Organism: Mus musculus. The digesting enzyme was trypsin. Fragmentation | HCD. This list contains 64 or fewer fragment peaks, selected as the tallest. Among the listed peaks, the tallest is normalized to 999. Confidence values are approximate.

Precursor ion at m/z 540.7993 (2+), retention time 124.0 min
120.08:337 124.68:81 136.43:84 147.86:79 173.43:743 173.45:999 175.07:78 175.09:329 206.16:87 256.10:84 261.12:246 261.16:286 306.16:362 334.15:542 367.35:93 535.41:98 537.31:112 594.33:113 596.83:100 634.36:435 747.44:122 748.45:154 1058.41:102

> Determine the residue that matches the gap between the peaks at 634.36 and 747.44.
Gap 113.08: leucine or isoleucine (L/I), residue mass 113.08.

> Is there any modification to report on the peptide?
Negative.

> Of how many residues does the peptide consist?
The peptide is 8 residues long.

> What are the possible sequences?
FWIPYINK
Match probability: 0.99

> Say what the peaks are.
ion	m/z
b2	334.15
y5	634.36
a2	306.16
imm F	120.08
y2	261.16
y6	747.44
y4	537.31

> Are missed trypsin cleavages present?
No, none.